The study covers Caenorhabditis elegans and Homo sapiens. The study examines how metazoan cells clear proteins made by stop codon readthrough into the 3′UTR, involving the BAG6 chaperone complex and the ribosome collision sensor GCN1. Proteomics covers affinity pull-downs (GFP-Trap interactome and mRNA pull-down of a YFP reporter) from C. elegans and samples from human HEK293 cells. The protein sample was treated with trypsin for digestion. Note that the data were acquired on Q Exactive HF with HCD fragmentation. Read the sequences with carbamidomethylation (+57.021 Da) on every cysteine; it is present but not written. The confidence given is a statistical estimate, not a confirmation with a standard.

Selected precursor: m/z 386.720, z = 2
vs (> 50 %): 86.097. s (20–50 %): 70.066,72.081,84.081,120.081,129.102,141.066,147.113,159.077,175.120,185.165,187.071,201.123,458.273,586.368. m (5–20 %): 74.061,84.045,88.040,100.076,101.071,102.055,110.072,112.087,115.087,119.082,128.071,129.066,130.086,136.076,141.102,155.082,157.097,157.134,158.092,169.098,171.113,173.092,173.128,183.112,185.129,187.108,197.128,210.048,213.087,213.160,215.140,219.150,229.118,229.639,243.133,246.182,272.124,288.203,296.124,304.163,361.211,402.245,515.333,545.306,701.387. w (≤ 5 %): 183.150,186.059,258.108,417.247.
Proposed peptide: ADALNLR
Posterior probability: 0.99
Mods: none
Formula: C32H57N11O11
Explained intensity: 29%
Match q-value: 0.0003
Protein: V-type proton ATPase subunit D (vha-14, P34462)
Taxon: Caenorhabditis elegans
Annotated peaks: immonium L/I 86.097; y1 175.120; b2 187.071; y5 586.368; a2 159.077; y3 402.245; y4 515.333; y1-NH3 158.092; immonium D 88.040; y2 288.203; y6 701.387; immonium R-NH3 112.087; b3 258.108